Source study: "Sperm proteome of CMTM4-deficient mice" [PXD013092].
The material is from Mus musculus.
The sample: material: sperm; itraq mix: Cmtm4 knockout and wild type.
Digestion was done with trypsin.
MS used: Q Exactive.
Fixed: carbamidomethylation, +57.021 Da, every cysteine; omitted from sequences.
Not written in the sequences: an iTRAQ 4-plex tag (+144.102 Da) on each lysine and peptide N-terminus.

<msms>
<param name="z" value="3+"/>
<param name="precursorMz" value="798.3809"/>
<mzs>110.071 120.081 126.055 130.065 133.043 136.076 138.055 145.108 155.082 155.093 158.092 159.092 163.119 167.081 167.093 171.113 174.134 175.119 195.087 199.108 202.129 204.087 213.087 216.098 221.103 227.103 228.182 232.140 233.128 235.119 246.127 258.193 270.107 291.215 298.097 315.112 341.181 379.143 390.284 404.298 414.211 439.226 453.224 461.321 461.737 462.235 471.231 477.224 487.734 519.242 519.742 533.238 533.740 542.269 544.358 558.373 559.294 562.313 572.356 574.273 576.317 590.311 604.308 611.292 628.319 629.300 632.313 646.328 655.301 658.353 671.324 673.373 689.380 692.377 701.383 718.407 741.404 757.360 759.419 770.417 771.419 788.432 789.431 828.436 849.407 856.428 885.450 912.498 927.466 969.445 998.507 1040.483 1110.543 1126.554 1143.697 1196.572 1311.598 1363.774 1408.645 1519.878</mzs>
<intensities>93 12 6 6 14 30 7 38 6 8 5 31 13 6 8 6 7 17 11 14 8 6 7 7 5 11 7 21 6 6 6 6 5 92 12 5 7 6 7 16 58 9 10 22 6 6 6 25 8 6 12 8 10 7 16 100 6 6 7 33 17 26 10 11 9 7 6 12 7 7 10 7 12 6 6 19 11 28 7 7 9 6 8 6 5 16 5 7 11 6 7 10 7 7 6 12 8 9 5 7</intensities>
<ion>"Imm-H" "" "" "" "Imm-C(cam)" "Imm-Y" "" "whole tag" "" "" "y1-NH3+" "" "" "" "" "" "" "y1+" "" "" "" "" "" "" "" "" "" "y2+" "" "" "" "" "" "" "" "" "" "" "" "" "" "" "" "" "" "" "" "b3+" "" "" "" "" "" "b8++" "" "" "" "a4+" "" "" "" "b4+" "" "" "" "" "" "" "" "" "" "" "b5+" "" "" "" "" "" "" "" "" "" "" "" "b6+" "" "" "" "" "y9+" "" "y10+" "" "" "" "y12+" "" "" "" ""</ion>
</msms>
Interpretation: TCAIVCHPNGVAGMALSYDGR
Match probability: 99%
PTMs: only the fixed ones
Protein: Cilia- and flagella-associated protein 251 (Cfap251, E9Q743)
Residues: 1034-1054
Protein's organism: Mus musculus
Measured neutral mass: 2392.121 Da